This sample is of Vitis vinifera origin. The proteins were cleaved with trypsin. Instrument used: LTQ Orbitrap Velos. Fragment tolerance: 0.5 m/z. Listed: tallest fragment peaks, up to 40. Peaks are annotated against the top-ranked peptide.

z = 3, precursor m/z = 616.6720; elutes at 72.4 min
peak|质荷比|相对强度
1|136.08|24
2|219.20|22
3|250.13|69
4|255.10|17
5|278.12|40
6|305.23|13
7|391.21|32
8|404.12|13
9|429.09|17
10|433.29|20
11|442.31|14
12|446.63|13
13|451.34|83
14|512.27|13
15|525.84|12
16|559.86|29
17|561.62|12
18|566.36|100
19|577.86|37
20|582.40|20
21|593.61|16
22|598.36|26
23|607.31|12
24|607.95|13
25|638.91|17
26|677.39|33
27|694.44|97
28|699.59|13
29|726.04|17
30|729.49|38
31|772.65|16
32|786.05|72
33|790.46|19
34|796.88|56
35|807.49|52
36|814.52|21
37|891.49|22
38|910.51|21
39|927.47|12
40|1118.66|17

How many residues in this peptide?
Its length is 13 residues.

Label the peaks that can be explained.
immonium Y 136.08
a2+ 250.13
b2+ 278.12
b3+ 391.21
y1-H2O+ 433.29
y1+ 451.34
b9-H2O++ 512.27
y2+ 566.36
b10++ 577.86
y3-NH3+ 677.39
y3+ 694.44
b12++ 699.59
y10++ 729.49
y11++ 786.05
y4-NH3+ 790.46
y4+ 807.49

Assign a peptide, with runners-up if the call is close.
1. NYITYATTLLQDK(itraq8) [99%]

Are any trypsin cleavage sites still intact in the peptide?
There are none.

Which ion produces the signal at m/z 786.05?
Identity of m/z 786.05: y11++ - the last 11 residues (ITYATTLLQDK), charge 2+.

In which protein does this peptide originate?
DNA/RNA-binding protein Alba-like domain-containing protein (VitviT2T_028471, A0ABY9DU44), residues 31 to 43.

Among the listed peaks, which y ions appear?
y1, y2, y3, y4, y10 and y11.